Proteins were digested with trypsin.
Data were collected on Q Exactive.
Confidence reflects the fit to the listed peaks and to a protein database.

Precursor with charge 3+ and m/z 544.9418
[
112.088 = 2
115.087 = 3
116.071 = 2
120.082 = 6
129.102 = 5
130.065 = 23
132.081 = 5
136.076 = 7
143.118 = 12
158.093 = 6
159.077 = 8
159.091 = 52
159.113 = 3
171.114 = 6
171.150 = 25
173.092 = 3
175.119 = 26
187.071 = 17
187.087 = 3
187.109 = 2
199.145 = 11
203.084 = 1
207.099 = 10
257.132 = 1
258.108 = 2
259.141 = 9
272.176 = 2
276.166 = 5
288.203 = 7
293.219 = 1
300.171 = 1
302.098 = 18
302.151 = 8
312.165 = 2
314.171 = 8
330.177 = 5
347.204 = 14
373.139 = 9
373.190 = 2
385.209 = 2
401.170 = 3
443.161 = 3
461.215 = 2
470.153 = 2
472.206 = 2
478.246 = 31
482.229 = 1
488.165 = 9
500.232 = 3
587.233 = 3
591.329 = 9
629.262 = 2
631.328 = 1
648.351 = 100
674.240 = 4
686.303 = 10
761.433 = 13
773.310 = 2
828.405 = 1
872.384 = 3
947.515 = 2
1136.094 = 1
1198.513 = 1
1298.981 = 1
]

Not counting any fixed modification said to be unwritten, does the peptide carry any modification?
No modification to report.

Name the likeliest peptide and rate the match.
VVDADADWIGIMATR
Probability: 0.99

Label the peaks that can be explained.
Imm-R-NH3: 112.088
IG-CO internal: 143.118
y1-NH3+: 158.093
DA-CO internal: 159.077
Imm-W: 159.091
IG internal: 171.114
a2+: 171.150
AT internal: 173.092
y1+: 175.119
DA internal: 187.071
b2+: 199.145
MA internal: 203.084
ADA internal: 258.108
y2-NH3+: 259.141
WI-CO internal: 272.176
y2+: 276.166
WI internal: 300.171
DAD internal: 302.098
b3+: 314.171
y3-NH3+: 330.177
y3+: 347.204
DADA internal: 373.139
GIMA internal: 373.190
b4+: 385.209
VDAD internal: 401.170
y4-NH3+: 461.215
y4+: 478.246
b5-H2O+: 482.229
b5+: 500.232
y5+: 591.329
y6-NH3+: 631.328
y6+: 648.351
b7+: 686.303
y7+: 761.433
b8+: 872.384
y8+: 947.515